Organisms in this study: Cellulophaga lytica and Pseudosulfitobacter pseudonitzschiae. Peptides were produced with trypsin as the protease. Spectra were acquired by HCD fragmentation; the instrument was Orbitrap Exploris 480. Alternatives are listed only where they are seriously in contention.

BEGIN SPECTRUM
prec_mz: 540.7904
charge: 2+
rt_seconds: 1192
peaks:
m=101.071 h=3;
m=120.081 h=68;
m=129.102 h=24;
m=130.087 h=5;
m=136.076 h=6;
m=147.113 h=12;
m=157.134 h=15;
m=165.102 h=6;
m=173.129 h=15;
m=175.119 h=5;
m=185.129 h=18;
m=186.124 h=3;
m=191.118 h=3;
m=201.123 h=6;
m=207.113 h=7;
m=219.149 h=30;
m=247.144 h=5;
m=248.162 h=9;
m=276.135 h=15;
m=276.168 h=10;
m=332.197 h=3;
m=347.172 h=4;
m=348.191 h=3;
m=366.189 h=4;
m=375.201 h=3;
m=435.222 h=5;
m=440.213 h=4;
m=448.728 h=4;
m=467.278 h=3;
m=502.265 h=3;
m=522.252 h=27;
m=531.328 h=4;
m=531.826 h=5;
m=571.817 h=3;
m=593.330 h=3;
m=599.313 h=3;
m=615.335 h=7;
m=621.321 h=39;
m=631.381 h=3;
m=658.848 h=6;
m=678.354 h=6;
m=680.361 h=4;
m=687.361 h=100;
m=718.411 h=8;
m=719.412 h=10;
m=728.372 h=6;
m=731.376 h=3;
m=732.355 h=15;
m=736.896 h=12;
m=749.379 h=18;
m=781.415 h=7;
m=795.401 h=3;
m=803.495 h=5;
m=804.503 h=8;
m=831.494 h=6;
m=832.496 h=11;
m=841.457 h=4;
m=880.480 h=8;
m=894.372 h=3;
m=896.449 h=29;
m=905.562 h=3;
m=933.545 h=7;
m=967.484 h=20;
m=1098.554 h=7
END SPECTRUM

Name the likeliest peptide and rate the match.
IAFQVSSNSK - secure, 99%

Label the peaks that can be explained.
101.071 is Q immonium, 120.081 is F immonium, 129.102 is y1-H2O, 130.087 is y1-NH3, 147.113 is y1, 157.134 is a2, 185.129 is b2, 276.135 is internal FQ, 332.197 is b3, 347.172 is internal AFQ, 348.191 is y3, 366.189 is y7-H2O(2+), 375.201 is internal FQV, 435.222 is y4, 440.213 is y8-NH3(2+), 448.728 is y8(2+), 522.252 is y5, 621.321 is y6, 731.376 is y7-H2O, 732.355 is y7-NH3, 749.379 is y7, 896.449 is y8, 967.484 is y9
Likely co-fragmented peptide: SIVTSPSYVK, 2+, precursor 540.80. Ions: 201.123 is b2, 593.330 is y5, 680.361 is y6, 781.415 is y7, 880.480 is y8